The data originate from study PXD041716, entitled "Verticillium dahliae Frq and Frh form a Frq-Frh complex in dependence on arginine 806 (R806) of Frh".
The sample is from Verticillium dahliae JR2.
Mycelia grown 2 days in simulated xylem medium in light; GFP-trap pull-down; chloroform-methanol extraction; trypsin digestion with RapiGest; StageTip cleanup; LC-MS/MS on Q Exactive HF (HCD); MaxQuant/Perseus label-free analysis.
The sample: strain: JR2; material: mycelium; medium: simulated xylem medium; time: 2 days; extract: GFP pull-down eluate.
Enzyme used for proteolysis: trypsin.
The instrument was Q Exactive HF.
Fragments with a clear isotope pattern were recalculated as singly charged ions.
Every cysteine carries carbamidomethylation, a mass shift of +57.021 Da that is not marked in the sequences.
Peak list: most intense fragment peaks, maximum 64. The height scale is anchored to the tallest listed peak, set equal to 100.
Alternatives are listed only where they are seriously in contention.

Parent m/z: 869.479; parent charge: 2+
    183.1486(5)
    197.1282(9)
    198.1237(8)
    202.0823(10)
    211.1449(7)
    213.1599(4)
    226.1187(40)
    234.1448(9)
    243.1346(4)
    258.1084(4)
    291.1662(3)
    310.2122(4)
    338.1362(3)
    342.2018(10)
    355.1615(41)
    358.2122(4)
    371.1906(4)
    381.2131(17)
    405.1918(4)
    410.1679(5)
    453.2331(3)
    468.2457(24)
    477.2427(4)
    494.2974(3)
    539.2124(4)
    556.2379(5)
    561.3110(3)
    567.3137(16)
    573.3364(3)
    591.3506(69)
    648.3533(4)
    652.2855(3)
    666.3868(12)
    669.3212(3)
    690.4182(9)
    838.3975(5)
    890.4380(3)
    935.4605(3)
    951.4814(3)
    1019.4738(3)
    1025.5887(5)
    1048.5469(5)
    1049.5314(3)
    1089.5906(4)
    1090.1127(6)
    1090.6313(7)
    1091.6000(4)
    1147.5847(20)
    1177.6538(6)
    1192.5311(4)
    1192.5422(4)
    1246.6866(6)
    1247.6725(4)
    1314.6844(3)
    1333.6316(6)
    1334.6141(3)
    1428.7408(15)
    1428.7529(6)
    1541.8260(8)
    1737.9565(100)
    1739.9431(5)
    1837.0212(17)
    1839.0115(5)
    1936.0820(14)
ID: PVIGGHSGETIVPLFSK [high]
PTMs: none
Chemical formula: C80H128N20O23
Measured neutral mass: 1736.943 Da
Stretches of unproven order: P1-V2, G8-T10, S16-K17
Explained peaks:
- 1737.9565: prec
- 591.3506: y5
- 381.2131: y3
- 234.1448: y2
- 690.4182: y6
- 197.1282: b2
- 1541.8260: y15
- 1090.6313: y10
- 1177.6538: y11
- 1428.7529: y14
- 1048.5469: b11
- 310.2122: b3
- 358.2122: int(PLF)
- 648.3533: b7
- 573.3364: y5-H2O
- 494.2974: y4
- 561.3110: b6
- 935.4605: b10
- 1314.6844: y12